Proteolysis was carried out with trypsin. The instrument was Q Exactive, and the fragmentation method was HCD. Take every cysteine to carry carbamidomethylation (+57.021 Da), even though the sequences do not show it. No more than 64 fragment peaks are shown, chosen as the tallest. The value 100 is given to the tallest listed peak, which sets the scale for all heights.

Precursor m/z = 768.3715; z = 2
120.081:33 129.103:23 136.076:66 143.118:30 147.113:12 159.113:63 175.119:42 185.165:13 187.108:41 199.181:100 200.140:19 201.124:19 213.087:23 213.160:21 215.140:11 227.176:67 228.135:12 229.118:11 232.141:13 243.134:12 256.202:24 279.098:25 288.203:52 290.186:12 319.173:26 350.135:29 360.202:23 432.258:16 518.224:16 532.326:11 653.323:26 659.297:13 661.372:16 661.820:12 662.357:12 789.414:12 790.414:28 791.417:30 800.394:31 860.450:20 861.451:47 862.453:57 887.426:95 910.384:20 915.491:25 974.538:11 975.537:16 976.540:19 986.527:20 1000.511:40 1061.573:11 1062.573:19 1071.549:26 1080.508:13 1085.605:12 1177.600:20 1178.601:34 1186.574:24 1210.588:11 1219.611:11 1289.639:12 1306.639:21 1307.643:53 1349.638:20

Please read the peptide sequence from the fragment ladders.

With m/z 768.3715 and charge 2+, the precursor has a neutral mass of 1534.728 Da.

y series, C-terminal residue first, counted from water plus a proton (19.018):
y1 175.119: +156.101 = R
y2 288.203: +113.084 = L/I
y 653.323: +365.120 = unidentified residues
y 800.394: +147.071 = F
y 887.426: +87.032 = S
y 1000.511: +113.085 = L/I
y 1071.549: +71.038 = A
y 1186.574: +115.025 = D
y 1349.638: +163.064 = Y
MH+ - last y ion: 186.10 = a gap that fits W, or S + V (order open)

Combined: (186.10 Da)YDALSF(365.120 Da)LR. These steps give only the mass of each gap. Read L as L or I.

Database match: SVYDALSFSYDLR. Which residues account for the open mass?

SV weighs 186.100, for the gap of 186.10.
SYD weighs 365.122, for the gap of 365.120.
Calculated mass 1534.730 Da; observed 1534.728 Da.

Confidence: very strong, 99%
Peak identities: 887.43 y7, 136.08 Imm-Y, 159.11 a2, 288.20 y2, 175.12 y1, 187.11 b2, 1000.51 y8, 120.08 Imm-F, 800.39 y6, 350.14 YDA internal, 653.32 y5, 1071.55 y9, 1186.57 y10, 1349.64 y11, 518.22 b5-H2O